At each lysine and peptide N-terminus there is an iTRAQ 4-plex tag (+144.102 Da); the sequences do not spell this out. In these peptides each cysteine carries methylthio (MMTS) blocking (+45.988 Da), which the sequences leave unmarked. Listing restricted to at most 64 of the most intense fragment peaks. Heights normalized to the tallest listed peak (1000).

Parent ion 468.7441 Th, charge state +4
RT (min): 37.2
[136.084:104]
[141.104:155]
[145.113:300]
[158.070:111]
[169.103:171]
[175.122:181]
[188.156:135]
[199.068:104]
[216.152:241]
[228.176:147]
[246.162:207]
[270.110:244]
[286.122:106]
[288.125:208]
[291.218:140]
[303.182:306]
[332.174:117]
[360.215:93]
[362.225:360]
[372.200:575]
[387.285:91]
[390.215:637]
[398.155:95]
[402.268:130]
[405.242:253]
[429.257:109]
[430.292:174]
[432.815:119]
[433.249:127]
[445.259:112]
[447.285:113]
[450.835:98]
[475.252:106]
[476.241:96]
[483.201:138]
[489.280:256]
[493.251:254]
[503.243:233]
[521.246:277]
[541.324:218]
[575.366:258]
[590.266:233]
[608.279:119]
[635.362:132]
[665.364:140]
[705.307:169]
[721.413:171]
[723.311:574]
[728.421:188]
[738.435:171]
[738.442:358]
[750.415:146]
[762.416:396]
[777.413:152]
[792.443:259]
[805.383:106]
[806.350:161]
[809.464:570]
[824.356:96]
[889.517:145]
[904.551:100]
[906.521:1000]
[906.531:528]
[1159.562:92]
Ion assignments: 175.122 y1, 575.366 y3, 738.435 y4, 809.464 y5, 405.242 y5²⁺, 906.531 y6, 489.280 y7²⁺, 303.182 b2, 390.215 b3, 521.246 b4, 608.279 b5, 723.311 b6, 824.356 b7, 430.292 y2-NH3, 721.413 y4-NH3, 792.443 y5-NH3, 889.517 y6-NH3, 445.259 y6-NH3²⁺, 372.200 b3-H2O, 503.243 b4-H2O, 590.266 b5-H2O, 705.307 b6-H2O, 806.350 b7-H2O, 493.251 a4, 635.362 internal AYQK
Peptide call: ASSMSDTAAPAYQKR (0.99)
Elemental formula: C73[13C]6H130N22[15N]2O26S
Theoretical neutral mass: 1870.9451 Da
Mass error: +1.2 ppm
Intensity explained: 49%
Bonds covered: 12 of 14
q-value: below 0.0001
Stretches of unproven order: A1-S2, Q13-K14

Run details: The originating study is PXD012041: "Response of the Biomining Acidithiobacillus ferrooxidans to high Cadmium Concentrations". Source species: Acidithiobacillus ferrooxidans ATCC 53993. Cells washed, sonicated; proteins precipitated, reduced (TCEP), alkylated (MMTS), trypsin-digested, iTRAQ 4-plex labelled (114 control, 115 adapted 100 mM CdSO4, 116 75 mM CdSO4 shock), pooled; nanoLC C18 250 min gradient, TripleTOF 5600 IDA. Experimental condition: strain: ATCC 53993; material: cells; itraq mix: control (114), adapted to 100 mM CdSO4 (115), 60 min shock in 75 mM CdSO4 (116). For digestion, trypsin was used. Spectra from TripleTOF 5600.